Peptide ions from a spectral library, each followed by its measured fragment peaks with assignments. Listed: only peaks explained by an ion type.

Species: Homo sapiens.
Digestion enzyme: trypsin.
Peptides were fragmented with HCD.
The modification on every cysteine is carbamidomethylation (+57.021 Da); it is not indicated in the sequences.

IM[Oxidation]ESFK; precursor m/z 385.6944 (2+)
(120.083, 19) <immonium F>
(129.104, 48) <y_1-H2O>
(130.088, 20) <y_1-NH3>
(147.115, 28) <y_1>
(197.131, 14) <b_2-CH4SO>
(261.130, 9) <b_2>
(276.175, 4) <y_2-H2O>
(277.090, 13) <M[Oxidation]E internal>
(294.185, 17) <y_2>
(346.111, 4) <M[Oxidation]ES-H2O internal>
(353.696, 12) <p-CH4SO++>
(364.122, 7) <M[Oxidation]ES internal>
(381.220, 28) <y_3>
(390.175, 2) <b_3>
(492.252, 18) <y_4-H2O>
(510.263, 35) <y_4>
(560.277, 2) <b_5-CH4SO>
(593.302, 70) <y_5-CH4SO>
(639.285, 2) <y_5-H2O>
(657.302, 100) <y_5>
Estimated confidence: 99%

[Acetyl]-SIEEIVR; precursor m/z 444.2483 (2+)
(130.051, 2) <b_1>
(158.094, 1) <y_1-NH3>
(175.120, 19) <y_1>
(215.140, 10) <a_2>
(225.125, 20) <b_2-H2O>
(241.084, 2) <EE-H2O internal>
(243.135, 20) <b_2>
(257.162, 5) <y_2-NH3>
(259.094, 4) <EE internal>
(274.189, 11) <y_2>
(354.169, 1) <b_3-H2O>
(372.179, 9) <b_3>
(379.726, 3) <y_6++>
(387.273, 18) <y_3>
(435.240, 2) <p-H2O++>
(498.307, 5) <y_4-H2O>
(516.318, 59) <y_4>
(627.350, 13) <y_5-H2O>
(645.360, 100) <y_5>
(758.445, 9) <y_6>
Estimated confidence: 99%

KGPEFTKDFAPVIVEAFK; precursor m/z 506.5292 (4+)
(102.055, 16) <immonium E>
(120.081, 100) <immonium F>
(129.102, 61) <y_1-H2O>
(130.086, 24) <y_1-NH3>
(147.113, 42) <y_1>
(294.180, 35) <y_2>
(300.155, 12) <VEA internal>
(365.219, 27) <y_3>
(476.251, 10) <y_4-H2O>
(494.261, 30) <y_4>
(525.764, 15) <b_9++>
(552.284, 9) <b_10-H2O++>
(561.284, 45) <b_10++>
(593.329, 42) <y_5>
(609.811, 12) <b_11++>
(610.308, 15) <b_11++ iso1>
(659.345, 17) <b_12++>
(706.413, 34) <y_6>
Estimated confidence: 99%

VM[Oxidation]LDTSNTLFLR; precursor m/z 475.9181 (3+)
(120.081, 15) <immonium F>
(175.119, 30) <y_1>
(229.119, 6) <LD internal>
(233.165, 10) <LF-CO internal>
(247.111, 23) <b_2>
(261.160, 6) <LF internal>
(271.177, 5) <y_2-NH3>
(288.203, 26) <y_2>
(360.193, 5) <b_3>
(376.155, 7) <M[Oxidation]LD internal>
(435.271, 100) <y_3>
(548.356, 44) <y_4>
(558.259, 5) <b_5-H2O>
(576.271, 8) <b_5>
(645.293, 13) <b_6-H2O>
(649.403, 24) <y_5>
(745.436, 10) <y_6-H2O>
(746.426, 8) <y_6-NH3>
(763.443, 9) <y_6>
(832.472, 8) <y_7-H2O>
(934.507, 5) <y_8-NH3>
(1048.545, 6) <y_9-H2O>
Estimated confidence: 99%

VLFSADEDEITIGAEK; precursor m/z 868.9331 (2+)
(120.081, 55) <immonium F>
(129.102, 7) <y_1-H2O>
(130.086, 4) <y_1-NH3>
(147.113, 9) <y_1>
(185.165, 90) <a_2>
(207.113, 15) <FS-CO internal>
(213.160, 100) <b_2>
(217.097, 15) <FS-H2O internal>
(233.165, 11) <LF-CO internal>
(235.107, 22) <FS internal>
(245.077, 7) <DE internal>
(258.145, 14) <y_2-H2O>
(261.160, 8) <LF internal>
(274.103, 6) <SAD internal>
(276.155, 11) <y_2>
(347.192, 10) <y_3>
(360.228, 16) <b_3>
(404.213, 86) <y_4>
(421.171, 15) <FSAD internal>
(429.251, 5) <b_4-H2O>
(447.263, 7) <b_4>
(489.147, 5) <DEDE internal>
(500.286, 5) <b_5-H2O>
(517.298, 36) <y_5>
(618.345, 78) <y_6>
(633.325, 4) <b_6>
(731.429, 28) <y_7>
(753.852, 6) <y_14-H2O++>
(762.857, 10) <y_14++>
(860.472, 28) <y_8>
(975.499, 44) <y_9>
(1006.437, 5) <b_9>
(1086.528, 8) <y_10-H2O>
(1104.542, 41) <y_10>
(1201.552, 4) <y_11-H2O>
(1202.553, 7) <b_11-H2O>
(1219.568, 81) <y_11>
(1272.601, 4) <y_12-H2O>
(1290.604, 62) <y_12>
(1359.626, 9) <y_13-H2O>
(1377.637, 91) <y_13>
(1506.692, 5) <y_14-H2O>
(1524.706, 51) <y_14>
Estimated confidence: 99%